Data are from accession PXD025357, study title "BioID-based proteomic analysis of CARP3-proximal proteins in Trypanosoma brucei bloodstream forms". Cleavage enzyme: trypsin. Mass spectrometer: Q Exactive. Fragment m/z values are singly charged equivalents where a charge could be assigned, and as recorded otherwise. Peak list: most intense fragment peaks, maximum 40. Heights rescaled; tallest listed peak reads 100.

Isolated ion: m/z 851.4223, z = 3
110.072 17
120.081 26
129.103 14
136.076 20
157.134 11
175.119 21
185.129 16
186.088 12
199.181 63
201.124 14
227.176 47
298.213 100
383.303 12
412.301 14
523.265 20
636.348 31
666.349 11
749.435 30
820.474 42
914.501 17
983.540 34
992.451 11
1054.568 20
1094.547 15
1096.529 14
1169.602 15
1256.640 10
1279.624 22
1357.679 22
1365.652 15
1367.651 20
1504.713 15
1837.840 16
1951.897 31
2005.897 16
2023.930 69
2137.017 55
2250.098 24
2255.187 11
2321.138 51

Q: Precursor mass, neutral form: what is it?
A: 2551.245 Da, the result of (m/z minus 1.00728) times 3.

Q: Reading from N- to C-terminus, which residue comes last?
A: Arginine, written R.

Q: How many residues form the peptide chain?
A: 24 residues in total.

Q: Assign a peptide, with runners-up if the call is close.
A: ISNHLGC(cam)SVAGVTSDAYALINYAR
Conf.: 99%
Runners-up: none in contention

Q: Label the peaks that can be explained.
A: 298.213 is internal ALI; 820.474 is y7; 983.540 is y8; 636.348 is y5; 749.435 is y6; 1279.624 is b13-NH3; 1357.679 is y12; 175.119 is y1; 523.265 is y4; 1054.568 is y9; 136.076 is Imm-Y; 110.072 is Imm-H; 1169.602 is y10; 1365.652 is b14-H2O; 1096.529 is b11; 201.124 is b2; 1256.640 is y11

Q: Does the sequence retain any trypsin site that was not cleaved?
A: No missed sites.